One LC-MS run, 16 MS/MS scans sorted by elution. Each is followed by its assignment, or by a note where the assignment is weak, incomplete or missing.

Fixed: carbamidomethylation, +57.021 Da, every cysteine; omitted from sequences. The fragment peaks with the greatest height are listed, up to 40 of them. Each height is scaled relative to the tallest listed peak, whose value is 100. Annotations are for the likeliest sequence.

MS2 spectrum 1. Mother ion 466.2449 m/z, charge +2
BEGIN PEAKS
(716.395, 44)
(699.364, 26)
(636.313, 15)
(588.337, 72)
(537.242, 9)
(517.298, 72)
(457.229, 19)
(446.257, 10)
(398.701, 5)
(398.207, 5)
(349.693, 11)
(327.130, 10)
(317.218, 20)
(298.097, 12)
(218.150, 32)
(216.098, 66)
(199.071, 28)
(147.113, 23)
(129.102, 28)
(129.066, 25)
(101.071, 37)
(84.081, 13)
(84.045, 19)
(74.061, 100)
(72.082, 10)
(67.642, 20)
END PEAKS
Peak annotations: V immonium = 72.082 | a1 = 74.061 | E-H2O immonium = 84.045 | K-NH3 immonium = 84.081 | Q immonium = 101.071 | y1-H2O = 129.102 | y1 = 147.113 | b2-NH3 = 199.071 | b2 = 216.098 | y2 = 218.150 | y3 = 317.218 | b3-NH3 = 327.130 | y7-H2O++ = 349.693 | y4 = 446.257 | y5 = 517.298 | y6 = 588.337 | y7-NH3 = 699.364 | y7 = 716.395
Candidates:
1. TNQAAEVAK 0.99

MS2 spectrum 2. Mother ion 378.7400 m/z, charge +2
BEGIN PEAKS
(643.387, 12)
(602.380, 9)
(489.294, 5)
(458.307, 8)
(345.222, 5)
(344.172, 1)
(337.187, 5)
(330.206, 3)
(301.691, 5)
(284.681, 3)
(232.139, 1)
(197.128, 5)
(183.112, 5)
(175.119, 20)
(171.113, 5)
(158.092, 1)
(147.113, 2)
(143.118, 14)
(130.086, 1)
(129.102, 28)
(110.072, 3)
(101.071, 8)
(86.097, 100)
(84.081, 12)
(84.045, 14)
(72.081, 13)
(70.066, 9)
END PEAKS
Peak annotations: Q-NH3 immonium = 84.045 | L/I immonium = 86.097 | Q immonium = 101.071 | a2 = 143.118 | y1-NH3 = 158.092 | b2 = 171.113 | y1 = 175.119 | y2 = 232.139 | y3 = 345.222 | y4 = 458.307 | y6 = 643.387
Candidates:
1. LGQLLGR 0.98

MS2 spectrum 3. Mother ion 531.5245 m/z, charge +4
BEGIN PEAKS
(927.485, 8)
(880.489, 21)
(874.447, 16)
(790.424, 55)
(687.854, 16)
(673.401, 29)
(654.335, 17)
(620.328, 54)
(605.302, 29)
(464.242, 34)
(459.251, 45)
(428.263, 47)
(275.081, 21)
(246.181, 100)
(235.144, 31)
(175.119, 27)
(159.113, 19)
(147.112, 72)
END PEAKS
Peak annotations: y1 = 147.112 | y2 = 246.181 | y9++ = 464.242 | y6 = 620.328 | y13++ = 687.854 | y8 = 790.424 | y9 = 927.485
Candidates:
1. YKEAKESFNVHGISTGEVK 0.90

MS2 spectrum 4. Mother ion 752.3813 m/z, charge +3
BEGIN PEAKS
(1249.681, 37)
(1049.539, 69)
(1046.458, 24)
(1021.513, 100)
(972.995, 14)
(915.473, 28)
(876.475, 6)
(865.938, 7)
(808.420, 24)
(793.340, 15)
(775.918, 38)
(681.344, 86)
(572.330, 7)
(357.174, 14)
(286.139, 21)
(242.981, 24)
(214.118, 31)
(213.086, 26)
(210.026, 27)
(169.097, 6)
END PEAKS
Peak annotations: internal PD = 213.086 | b2 = 214.118 | internal VDA = 286.139 | y19+++ = 681.344 | y15++ = 808.420 | y16++ = 865.938 | y8 = 876.475 | y17++ = 915.473 | y18++ = 972.995 | y19++ = 1021.513 | y11 = 1249.681
Candidates:
1. VNPDVDAGTHPYISTGLKENK 0.90

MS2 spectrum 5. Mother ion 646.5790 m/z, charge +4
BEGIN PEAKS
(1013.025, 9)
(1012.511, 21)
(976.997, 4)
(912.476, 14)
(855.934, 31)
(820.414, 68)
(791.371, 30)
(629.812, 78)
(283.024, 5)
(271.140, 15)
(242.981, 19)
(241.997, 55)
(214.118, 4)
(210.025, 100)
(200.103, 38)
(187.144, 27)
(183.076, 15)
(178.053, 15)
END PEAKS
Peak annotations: b2-NH3 = 183.076 | b2 = 200.103 | internal AAA = 214.118 | b3 = 271.140 | y14++ = 820.414 | y15++ = 855.934 | y16++ = 912.476 | y17++ = 976.997 | y18++ = 1012.511
Candidates:
1. AQAAAFAEIAPGKHWNHAHEATVR 0.90

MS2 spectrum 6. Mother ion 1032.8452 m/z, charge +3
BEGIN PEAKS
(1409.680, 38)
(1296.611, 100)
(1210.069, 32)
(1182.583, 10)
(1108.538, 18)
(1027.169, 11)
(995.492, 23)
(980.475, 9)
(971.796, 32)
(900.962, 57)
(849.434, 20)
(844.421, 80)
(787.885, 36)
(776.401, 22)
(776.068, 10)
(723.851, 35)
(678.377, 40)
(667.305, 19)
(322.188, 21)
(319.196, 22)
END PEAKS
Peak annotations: y3 = 319.196 | b3 = 322.188 | b13++ = 667.305 | y6 = 678.377 | b14++ = 723.851 | b15++ = 787.885 | b16++ = 844.421 | y8 = 849.434 | b17++ = 900.962 | y9 = 980.475 | prec-NH3+++ = 1027.169 | y10 = 1108.538 | b23++ = 1210.069 | y12 = 1296.611 | y13 = 1409.680
Candidates:
1. LAHDGDSKDGSIHIQLLGMQMGNPYVATK 0.90

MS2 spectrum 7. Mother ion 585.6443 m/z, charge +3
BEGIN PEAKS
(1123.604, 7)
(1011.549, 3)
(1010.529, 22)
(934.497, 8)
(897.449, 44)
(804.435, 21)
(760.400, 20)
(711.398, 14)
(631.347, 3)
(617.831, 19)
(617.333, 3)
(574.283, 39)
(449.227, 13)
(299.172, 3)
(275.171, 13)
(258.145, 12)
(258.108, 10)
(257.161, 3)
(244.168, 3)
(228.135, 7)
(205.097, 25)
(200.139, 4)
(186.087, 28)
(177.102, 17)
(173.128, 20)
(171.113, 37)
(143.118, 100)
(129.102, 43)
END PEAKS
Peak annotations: a2 = 177.102 | b2 = 205.097 | internal GEA = 258.108 | internal AVQ = 299.172 | y7++ = 449.227 | y10-H2O++ = 617.333 | y10-NH3++ = 617.831 | y5 = 631.347 | y12++ = 711.398 | y6 = 760.400 | y14++ = 804.435 | y7 = 897.449 | y8 = 1010.529 | y9 = 1123.604
Candidates:
1. FGEAVQLIHELNQTR 0.99

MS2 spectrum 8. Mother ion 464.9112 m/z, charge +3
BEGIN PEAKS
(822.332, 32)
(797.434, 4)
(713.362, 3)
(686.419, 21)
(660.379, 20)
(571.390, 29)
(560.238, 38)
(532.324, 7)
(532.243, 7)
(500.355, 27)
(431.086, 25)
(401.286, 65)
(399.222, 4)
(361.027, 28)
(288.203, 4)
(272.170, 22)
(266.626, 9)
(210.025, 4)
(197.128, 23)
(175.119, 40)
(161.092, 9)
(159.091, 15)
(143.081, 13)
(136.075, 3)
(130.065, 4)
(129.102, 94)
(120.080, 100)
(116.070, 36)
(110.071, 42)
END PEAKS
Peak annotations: F immonium = 120.080 | W immonium = 159.091 | y1 = 175.119 | y2 = 288.203 | internal DAVI = 399.222 | y3 = 401.286 | y4 = 500.355 | a4 = 532.243 | b4 = 560.238 | y5 = 571.390 | y6 = 686.419 | b6 = 822.332
Candidates:
1. RCGWFDAVILR 0.99

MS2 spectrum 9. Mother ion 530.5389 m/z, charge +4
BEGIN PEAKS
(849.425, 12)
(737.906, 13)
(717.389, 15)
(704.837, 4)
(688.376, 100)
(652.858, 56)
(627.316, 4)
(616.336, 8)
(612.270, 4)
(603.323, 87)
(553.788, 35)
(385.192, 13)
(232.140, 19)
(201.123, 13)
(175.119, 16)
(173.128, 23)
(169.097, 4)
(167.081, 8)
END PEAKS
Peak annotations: internal TV-CO = 173.128 | y1 = 175.119 | internal TV = 201.123 | y2 = 232.140 | y9++ = 553.788 | y10++ = 603.323 | b6-H2O = 627.316 | y11++ = 652.858 | y12++ = 688.376 | y13++ = 737.906 | y7 = 849.425
Candidates:
1. EMGILTVAVVTRPFPFEGR 0.90

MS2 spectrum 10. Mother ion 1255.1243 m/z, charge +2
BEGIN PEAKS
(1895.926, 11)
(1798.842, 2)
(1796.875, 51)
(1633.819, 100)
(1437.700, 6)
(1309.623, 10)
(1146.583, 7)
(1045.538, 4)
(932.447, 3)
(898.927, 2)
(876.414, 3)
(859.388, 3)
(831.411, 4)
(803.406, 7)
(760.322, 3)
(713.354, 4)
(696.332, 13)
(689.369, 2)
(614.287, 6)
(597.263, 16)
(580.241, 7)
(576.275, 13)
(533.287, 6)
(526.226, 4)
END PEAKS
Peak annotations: b6-NH3 = 526.226 | y5 = 576.275 | b7-NH3 = 597.263 | b7 = 614.287 | y6 = 689.369 | b8-NH3 = 696.332 | b8 = 713.354 | y7 = 803.406 | b9-NH3 = 859.388 | b9 = 876.414 | y8 = 932.447 | y9 = 1045.538 | y10 = 1146.583 | y11 = 1309.623 | y12 = 1437.700 | y14 = 1633.819 | y15 = 1796.875 | y16 = 1895.926
Candidates:
1. VTGNNGAVYPVQYTLENIGGEWK 0.75
2. VTGNNGAVYPVQYTLENLGGEWK 0.25

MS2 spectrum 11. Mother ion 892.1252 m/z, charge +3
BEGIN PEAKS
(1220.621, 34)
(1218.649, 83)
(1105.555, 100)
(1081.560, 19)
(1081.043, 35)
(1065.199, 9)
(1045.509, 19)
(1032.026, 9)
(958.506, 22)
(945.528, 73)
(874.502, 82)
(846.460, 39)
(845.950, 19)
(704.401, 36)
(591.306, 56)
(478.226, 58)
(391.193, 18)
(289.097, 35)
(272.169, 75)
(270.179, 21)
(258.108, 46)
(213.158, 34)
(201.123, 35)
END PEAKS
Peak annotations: internal LS = 201.123 | b2 = 213.158 | internal CQ = 289.097 | y3 = 391.193 | y4 = 478.226 | y5 = 591.306 | y6 = 704.401 | y8 = 874.502 | y9 = 945.528 | y10 = 1105.555 | y11 = 1218.649
Candidates:
1. VLLAGTEGQAECQVLCAGLLLSSER 0.90

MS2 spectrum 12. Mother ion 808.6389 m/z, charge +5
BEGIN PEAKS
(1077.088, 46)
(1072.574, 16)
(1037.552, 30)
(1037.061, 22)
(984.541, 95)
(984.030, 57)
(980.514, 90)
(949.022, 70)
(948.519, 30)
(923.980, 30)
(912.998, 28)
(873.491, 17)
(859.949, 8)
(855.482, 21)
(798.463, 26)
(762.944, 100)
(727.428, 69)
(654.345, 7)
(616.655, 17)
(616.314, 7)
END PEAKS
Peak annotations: b16+++ = 616.314 | y14++ = 727.428 | y15++ = 762.944 | y16++ = 798.463 | y17++ = 855.482 | b15++ = 859.949 | y18++ = 912.998 | b16++ = 923.980 | y19++ = 948.519 | b17++ = 980.514 | y20++ = 984.030 | b18++ = 1037.061 | b19++ = 1072.574
Candidates:
1. LQVIVDHALKGEHYDQLIAADNAAGNQVVRDAIAALVK 0.65
2. IQVIVDHALKGEHYDQLIAADNAAGNQVVRDAIAALVK 0.25

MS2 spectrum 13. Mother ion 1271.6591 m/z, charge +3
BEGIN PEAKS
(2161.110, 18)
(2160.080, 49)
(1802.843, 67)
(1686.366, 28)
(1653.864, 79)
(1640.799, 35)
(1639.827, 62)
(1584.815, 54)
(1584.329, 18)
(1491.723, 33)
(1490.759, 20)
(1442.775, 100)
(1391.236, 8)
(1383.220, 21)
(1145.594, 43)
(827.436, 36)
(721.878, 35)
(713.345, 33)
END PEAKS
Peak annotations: y14++ = 721.878 | y16++ = 827.436 | y11 = 1145.594 | y26++ = 1383.220 | y14 = 1442.775 | y30++ = 1584.329 | b31++ = 1584.815 | b32-H2O++ = 1639.827 | y16 = 1653.864 | y32++ = 1686.366 | b18-NH3 = 1802.843 | b21 = 2160.080
Candidates:
1. AGLAEGFSTTIWTRPSGSLLNPNPSLGAQMLQADLAK 0.60

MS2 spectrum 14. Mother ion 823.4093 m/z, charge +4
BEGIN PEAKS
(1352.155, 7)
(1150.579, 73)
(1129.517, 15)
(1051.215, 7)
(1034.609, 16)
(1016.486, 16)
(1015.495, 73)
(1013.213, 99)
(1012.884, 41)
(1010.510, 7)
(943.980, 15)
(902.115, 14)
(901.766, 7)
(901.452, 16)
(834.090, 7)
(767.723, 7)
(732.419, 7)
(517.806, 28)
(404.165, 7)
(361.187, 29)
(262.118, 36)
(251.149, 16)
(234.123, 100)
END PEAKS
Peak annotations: a2 = 234.123 | internal HL = 251.149 | b2 = 262.118 | b3 = 361.187 | y9++ = 517.806 | y22+++ = 834.090 | y24+++ = 901.452 | y16++ = 943.980 | y27+++ = 1010.510 | y9 = 1034.609 | y20++ = 1150.579
Candidates:
1. NFVDLSDSIGDQIEEHLTQDPTHNLALIR 0.90

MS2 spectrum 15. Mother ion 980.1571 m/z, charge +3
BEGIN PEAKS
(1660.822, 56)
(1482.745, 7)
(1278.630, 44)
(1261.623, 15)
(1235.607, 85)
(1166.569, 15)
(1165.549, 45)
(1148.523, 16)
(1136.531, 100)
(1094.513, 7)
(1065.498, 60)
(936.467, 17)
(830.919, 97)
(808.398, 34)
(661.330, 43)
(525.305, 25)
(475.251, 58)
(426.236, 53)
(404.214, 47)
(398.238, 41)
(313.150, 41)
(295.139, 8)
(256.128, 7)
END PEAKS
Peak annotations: internal PGT = 256.128 | internal PGTG = 313.150 | y4 = 404.214 | internal PGTGI = 426.236 | y5 = 475.251 | internal PGTGIV = 525.305 | y6 = 661.330 | y7 = 808.398 | y16++ = 830.919 | y8 = 936.467 | y9 = 1065.498 | b9 = 1094.513 | y10 = 1136.531 | b10-NH3 = 1148.523 | b10 = 1165.549 | y11 = 1235.607 | b11 = 1278.630 | y16 = 1660.822
Candidates:
1. VLYDFVNNEAIPGTGIVAEQFWAGAEK 0.90

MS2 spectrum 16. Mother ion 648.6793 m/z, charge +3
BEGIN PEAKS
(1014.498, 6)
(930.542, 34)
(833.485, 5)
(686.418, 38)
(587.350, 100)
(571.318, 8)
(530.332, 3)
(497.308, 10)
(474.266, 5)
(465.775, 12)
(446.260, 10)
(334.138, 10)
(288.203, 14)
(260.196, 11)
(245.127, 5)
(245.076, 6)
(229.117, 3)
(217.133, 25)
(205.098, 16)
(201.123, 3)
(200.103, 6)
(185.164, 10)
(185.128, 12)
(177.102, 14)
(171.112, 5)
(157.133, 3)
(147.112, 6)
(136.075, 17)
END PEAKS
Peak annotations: a2 = 157.133 | internal GL = 171.112 | b2 = 185.128 | internal AQ = 200.103 | internal LD-CO = 201.123 | internal PF-CO = 217.133 | internal LD = 229.117 | internal DE = 245.076 | internal PF = 245.127 | y2 = 288.203 | y8++ = 465.775 | b5 = 497.308 | y4 = 530.332 | y5 = 587.350 | y6 = 686.418 | y7 = 833.485 | y8 = 930.542 | b9 = 1014.498
Candidates:
1. ALAQLLDECPFVGLERL 0.99

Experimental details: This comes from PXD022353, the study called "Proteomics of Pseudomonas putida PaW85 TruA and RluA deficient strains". Taxon: Pseudomonas putida KT2440. Conditions of this sample: strain: PaW85 (KT2440 isogenic); material: whole cells; genotype: rluA deletion; medium: M9 glucose + casamino acids; time: mid-log phase. Protease: trypsin. Acquisition instrument: LTQ Orbitrap XL.